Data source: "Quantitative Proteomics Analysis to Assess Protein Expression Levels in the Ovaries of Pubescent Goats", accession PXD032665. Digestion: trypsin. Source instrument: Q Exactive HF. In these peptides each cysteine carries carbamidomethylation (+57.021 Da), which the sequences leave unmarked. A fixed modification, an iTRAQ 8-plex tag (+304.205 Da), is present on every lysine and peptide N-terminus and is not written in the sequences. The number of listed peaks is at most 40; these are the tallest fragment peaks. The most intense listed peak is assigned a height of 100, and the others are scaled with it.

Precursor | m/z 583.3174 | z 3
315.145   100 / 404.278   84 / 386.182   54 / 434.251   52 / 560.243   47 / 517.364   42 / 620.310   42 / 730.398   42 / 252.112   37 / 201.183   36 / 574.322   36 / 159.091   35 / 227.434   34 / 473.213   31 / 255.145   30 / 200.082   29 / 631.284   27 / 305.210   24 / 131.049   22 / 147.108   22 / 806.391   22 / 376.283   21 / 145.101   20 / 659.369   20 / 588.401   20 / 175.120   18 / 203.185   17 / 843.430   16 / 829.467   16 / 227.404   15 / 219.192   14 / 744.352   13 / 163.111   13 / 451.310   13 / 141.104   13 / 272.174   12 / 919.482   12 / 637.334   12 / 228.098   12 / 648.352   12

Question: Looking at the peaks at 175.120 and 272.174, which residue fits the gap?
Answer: Subtraction gives 97.054, which matches the residue mass of proline (P) (97.053).

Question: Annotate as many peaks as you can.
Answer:
175.120	y(1)
272.174	y(2)
620.310	y(6)
806.391	y(7)
919.482	y(8)
434.251	b(1)
659.369	b(4)
730.398	b(5)
829.467	b(6)
255.145	y(2)-NH3
159.091	W immonium
305.210	cleaved tag

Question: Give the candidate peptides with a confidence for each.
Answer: EPAGAVIWGYGAPR
Estimated probability: 0.99
Close rivals: none found

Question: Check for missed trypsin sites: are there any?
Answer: There are none.

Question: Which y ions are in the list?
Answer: y1, y2, y6, y7 and y8.

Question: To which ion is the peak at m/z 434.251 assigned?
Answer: The ion b(1) accounts for m/z 434.251: the first residue (E), charge 1+.